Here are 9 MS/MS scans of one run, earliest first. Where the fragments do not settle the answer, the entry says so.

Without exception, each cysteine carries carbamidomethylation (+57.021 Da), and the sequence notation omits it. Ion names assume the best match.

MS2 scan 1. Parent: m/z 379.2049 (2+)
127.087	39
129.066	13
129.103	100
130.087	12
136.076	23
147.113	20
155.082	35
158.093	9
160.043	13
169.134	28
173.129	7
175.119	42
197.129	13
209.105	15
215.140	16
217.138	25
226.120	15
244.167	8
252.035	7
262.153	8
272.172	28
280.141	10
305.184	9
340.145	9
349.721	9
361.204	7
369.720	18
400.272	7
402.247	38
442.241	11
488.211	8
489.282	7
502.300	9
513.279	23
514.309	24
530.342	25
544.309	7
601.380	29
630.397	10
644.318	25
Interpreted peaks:
147.11: y1
305.18: y3
442.24: y4
513.28: y5
644.32: y6
129.10: y1-H2O
130.09: y1-NH3
217.14: a2
Best hit: IMAHASK - 0.99
Theoretical neutral mass: 756.3952 Da
Order taken from the database: A5-S6

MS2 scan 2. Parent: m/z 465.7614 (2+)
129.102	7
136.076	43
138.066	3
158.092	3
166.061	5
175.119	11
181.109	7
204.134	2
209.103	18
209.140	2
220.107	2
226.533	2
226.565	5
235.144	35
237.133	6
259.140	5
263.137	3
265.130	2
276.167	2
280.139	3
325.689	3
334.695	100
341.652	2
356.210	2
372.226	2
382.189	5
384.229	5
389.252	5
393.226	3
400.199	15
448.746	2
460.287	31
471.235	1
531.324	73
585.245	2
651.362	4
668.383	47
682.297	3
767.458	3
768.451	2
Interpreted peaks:
175.12: y1
276.17: y2
389.25: y3
460.29: y4
531.32: y5
668.38: y6
334.70: y6(2+)
767.46: y7
384.23: y7(2+)
263.14: b2
400.20: b3
471.24: b4
158.09: y1-NH3
259.14: y2-NH3
372.23: y3-NH3
651.36: y6-NH3
325.69: y6-H2O(2+)
382.19: b3-H2O
235.14: a2
181.11: internal-HA-CO
209.10: internal-HA
209.14: internal-VH-CO
237.13: internal-VH
280.14: internal-HAA
393.23: internal-HAAL
136.08: imm(Y)
Best hit: YVHAALTR - 0.99
Theoretical neutral mass: 929.5083 Da
Order taken from the database: none

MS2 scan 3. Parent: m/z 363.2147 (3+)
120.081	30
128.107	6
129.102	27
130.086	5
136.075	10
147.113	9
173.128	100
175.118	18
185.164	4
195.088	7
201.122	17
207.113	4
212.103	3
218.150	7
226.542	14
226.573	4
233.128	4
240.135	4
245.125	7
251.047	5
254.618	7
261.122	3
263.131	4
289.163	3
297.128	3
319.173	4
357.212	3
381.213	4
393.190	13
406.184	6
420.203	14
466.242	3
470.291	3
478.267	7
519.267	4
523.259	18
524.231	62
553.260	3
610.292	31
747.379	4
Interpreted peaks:
175.12: y1
289.16: y2
420.20: y3
519.27: y4
747.38: y6
470.29: b4
185.16: a2
357.21: p-H2O(3+)
Best hit: LVKEVVMNR - 0.90
Theoretical neutral mass: 1086.6219 Da
Order taken from the database: L1-K3

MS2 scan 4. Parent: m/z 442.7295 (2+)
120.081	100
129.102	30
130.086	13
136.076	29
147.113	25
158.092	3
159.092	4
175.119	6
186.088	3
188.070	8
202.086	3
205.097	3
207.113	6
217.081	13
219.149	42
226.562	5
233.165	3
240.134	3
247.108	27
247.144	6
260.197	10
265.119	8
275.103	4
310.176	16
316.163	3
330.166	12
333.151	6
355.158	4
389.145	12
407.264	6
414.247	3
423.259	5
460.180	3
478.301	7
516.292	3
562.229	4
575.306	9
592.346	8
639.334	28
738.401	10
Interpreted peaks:
147.11: y1
260.20: y2
407.26: y3
478.30: y4
592.35: y5
129.10: y1-H2O
130.09: y1-NH3
275.10: b2-H2O
389.15: b3-H2O
460.18: b4-H2O
265.12: a2
158.09: internal-NA-CO
186.09: internal-NA
120.08: imm(F)
136.08: imm(Y)
Best hit: EYNAFIK - 0.99
Theoretical neutral mass: 883.4440 Da
Order taken from the database: E1-Y2

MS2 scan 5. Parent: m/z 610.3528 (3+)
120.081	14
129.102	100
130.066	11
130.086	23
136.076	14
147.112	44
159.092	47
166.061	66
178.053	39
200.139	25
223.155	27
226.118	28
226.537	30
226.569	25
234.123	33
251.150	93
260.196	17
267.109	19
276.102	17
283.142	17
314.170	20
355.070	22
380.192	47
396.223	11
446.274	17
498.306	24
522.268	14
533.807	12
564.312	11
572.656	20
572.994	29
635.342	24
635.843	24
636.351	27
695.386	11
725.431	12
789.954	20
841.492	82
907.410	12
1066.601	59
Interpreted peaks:
147.11: y1
260.20: y2
446.27: y3
841.49: y7
1066.60: y9
533.81: y9(2+)
725.43: y13(2+)
789.95: y14(2+)
572.66: y15(3+)
251.15: b2
380.19: b3
564.31: b5
635.84: b12(2+)
129.10: y1-H2O
130.09: y1-NH3
223.16: a2
200.14: internal-AK
226.12: internal-PQ
267.11: internal-HE
283.14: internal-QPG
314.17: internal-ELA
396.22: internal-PGQI
695.39: internal-PGQIWI
159.09: imm(W)
572.99: y15(3+) iso1
636.35: b12(2+) iso1
Best hit: IHELAAKPQPGQIWIK - 0.99
Theoretical neutral mass: 1828.0359 Da
Order taken from the database: L4-A5, A6-K7, P8-Q9, P10-Q12

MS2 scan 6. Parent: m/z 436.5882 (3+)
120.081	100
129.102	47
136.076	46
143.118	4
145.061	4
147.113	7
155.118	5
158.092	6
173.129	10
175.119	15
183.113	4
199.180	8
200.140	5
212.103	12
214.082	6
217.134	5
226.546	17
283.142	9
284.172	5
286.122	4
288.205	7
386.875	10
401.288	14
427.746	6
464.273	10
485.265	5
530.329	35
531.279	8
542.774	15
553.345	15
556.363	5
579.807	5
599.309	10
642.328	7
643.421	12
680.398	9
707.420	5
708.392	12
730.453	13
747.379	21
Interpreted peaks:
147.11: y1
284.17: y2
553.35: y5
642.33: b6
129.10: y1-H2O
Best hit: DKPGMLIGVLHK - 0.90
Theoretical neutral mass: 1306.7431 Da
Order taken from the database: D1-L6, G8-L10

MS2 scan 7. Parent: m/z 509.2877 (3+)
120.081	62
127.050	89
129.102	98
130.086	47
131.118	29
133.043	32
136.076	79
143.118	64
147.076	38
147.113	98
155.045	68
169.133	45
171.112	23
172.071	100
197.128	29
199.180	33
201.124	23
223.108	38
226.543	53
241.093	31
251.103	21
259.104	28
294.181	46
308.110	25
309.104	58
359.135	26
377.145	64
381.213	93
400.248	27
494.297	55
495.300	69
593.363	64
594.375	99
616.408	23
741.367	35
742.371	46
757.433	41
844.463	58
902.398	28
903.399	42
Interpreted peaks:
147.11: y1
616.41: y5
171.11: b2
129.10: y1-H2O
130.09: y1-NH3
143.12: a2
Best hit: AVPVEDEGLLEKVK - 0.60
Probable second peptide in the scan: GNSYVISFK [z=2] - b2 172.07, b3 259.10, y2 294.18, y3 381.21, y4 494.30, y5 593.36

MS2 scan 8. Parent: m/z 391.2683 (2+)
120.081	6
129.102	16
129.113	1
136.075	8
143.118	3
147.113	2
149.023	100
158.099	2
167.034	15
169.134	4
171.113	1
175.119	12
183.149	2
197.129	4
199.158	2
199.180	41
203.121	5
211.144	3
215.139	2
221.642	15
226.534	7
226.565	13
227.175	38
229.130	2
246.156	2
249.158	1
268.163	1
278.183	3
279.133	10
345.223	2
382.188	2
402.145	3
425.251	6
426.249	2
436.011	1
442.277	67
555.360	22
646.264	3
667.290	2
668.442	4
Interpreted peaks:
175.12: y1
246.16: y2
345.22: y3
442.28: y4
221.64: y4(2+)
555.36: y5
278.18: y5(2+)
668.44: y6
227.18: b2
229.13: y2-NH3
425.25: y4-NH3
199.18: a2
143.12: internal-VA-CO
169.13: internal-PV-CO
171.11: internal-VA
183.15: internal-IP-CO
197.13: internal-PV
211.14: internal-IP
268.16: internal-PVA
129.11: imm(R)
Best hit: LLIPVAR - 0.99
Theoretical neutral mass: 780.5222 Da
Order taken from the database: none

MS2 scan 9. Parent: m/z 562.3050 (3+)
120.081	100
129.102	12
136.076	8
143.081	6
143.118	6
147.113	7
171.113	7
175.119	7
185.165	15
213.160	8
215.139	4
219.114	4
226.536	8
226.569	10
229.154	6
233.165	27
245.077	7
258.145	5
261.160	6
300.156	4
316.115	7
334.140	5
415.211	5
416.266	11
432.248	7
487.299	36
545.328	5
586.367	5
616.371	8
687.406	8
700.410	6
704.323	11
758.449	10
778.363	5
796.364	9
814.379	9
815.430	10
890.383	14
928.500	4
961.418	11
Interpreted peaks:
147.11: y1
432.25: y4
545.33: y5
616.37: y6
687.41: y7
758.45: y8
814.38: b9
129.10: y1-H2O
258.15: y2-H2O
415.21: y4-NH3
796.36: b9-H2O
120.08: imm(F)
Best hit: FGAGHVGTSIAAALGVEK - 0.90
Theoretical neutral mass: 1683.8944 Da
Order taken from the database: F1-S9, G15-E17

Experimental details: The origin of the sample is Fervidobacterium pennivorans DSM 9078. Recorded for this sample: strain: DSM 9078; genome: CP003260. The protein sample was treated with trypsin for digestion. The instrument in this experiment was Orbitrap Exploris 480.